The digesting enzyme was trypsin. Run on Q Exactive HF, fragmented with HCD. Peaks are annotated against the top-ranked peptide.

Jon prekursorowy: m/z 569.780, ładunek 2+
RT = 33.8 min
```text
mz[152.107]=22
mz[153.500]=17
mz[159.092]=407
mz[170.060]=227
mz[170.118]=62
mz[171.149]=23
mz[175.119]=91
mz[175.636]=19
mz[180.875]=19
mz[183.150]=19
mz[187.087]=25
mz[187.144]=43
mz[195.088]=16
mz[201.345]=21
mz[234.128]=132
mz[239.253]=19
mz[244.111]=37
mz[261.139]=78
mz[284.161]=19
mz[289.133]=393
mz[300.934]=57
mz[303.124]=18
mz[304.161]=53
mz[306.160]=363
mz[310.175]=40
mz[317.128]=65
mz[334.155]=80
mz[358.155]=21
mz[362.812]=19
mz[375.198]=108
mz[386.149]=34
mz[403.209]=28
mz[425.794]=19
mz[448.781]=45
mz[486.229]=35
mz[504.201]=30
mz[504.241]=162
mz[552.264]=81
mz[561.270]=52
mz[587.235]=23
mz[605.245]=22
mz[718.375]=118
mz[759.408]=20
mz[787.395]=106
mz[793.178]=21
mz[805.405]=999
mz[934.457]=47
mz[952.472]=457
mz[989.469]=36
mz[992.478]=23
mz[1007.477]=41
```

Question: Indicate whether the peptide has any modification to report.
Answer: The answer is yes: hydroxyisobutyrylation on K4.

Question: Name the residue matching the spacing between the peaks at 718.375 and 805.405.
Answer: The step is 87.030; serine (S) has residue mass 87.032 and matches it.

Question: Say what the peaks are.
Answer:
m/z 159.092: immonium W
m/z 175.119: y1
m/z 244.111: y4-NH3^2+
m/z 304.161: y2
m/z 306.160: a2
m/z 334.155: b2
m/z 375.198: y3
m/z 403.209: y6^2+
m/z 486.229: y4-H2O
m/z 504.241: y4
m/z 561.270: p-NH3^2+
m/z 718.375: y5
m/z 787.395: y6-H2O
m/z 805.405: y6
m/z 934.457: y7-H2O
m/z 952.472: y7

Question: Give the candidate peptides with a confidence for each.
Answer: WFSK[+86.0368]EAER
Conf.: strong

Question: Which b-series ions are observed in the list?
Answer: b2.